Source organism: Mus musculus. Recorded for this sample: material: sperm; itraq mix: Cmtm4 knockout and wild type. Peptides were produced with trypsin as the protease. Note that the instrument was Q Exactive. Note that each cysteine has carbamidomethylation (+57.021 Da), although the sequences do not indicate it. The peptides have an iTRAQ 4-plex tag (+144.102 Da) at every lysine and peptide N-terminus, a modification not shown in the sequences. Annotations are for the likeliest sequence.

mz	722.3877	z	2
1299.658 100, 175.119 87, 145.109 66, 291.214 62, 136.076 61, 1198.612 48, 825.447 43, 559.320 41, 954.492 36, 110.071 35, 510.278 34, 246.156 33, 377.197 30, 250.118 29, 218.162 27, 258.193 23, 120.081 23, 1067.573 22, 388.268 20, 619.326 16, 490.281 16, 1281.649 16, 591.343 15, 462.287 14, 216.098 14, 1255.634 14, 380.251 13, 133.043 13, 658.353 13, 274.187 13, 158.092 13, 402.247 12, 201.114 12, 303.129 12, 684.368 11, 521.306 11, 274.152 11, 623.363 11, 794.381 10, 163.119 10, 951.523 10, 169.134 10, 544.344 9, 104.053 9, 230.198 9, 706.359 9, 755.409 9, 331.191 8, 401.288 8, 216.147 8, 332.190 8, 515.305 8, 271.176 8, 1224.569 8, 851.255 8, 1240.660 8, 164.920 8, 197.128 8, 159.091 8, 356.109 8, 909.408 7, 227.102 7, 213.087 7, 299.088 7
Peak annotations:
104.053 imm(M)
136.076 imm(Y)
145.109 whole tag
158.092 y1-NH3+
175.119 y1+
218.162 a1+
246.156 b1+
271.176 y2-NH3+
377.197 b2+
401.288 y3+
462.287 a3+
490.281 b3+
619.326 b4+
706.359 b5+
825.447 y7+
954.492 y8+
1067.573 y9+
1198.612 y10+
ID: TMLESSSYLIR
Match confidence: very strong
Not ruled out: none close
Modifications: only the fixed ones | Mass error: +3.3 ppm | Matched intensity: 42% | Bonds covered: 7 of 10 | Order not shown by the fragments: S6-Y8